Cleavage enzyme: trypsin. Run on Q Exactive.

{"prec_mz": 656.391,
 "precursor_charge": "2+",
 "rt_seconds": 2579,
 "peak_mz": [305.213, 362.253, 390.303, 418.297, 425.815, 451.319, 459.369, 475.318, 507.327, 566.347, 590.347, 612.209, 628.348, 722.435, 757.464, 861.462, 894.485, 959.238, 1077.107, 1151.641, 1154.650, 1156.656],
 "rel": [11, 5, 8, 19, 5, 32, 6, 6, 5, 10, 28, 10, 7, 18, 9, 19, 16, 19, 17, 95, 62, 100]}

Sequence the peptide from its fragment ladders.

Precursor: m/z 656.391; charge: 2+; neutral mass: 1310.767 Da.

With water plus a proton (19.018) as the starting point, the y ladder from the C-terminus reads:
y1 451.319: +432.301 = K(+304.21)
y2 566.347: +115.028 = D
y? 722.435: +156.088 = maybe R, or G + V; order not shown
y? 894.485: +172.050 = maybe D + G; order not shown
From the last y ion to the whole peptide (MH+): 417.29 = L/I with the terminal +304.21

The b series is read from the N-terminus and starts from a proton (1.007):
b1 418.297: +417.290 = L/I with the terminal +304.21
b2 475.318: +57.021 = G
b3 590.347: +115.029 = D
b? 861.462: +271.115 = maybe D + R; order not shown
(MH+ - H2O) less the final b ion: 432.30 = K(+304.21)

These singly charged ions give only part of the sequence: [TMTpro]-LGD[156.088]DK[TMTpro]. I and L are not distinguished.

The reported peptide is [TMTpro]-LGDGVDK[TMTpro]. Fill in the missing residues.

156.088 Da is GV, whose residues add up to 156.090.
Its calculated mass is 1310.769 Da, and the precursor gives 1310.767.

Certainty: 98%
Peaks accounted for: whole tag (305.213) | a1 (390.303) | b1 (418.297) | y1 (451.319) | b2 (475.318) | y2 (566.347) | b3 (590.347) | y4 (722.435) | b6 (861.462) | y6 (894.485)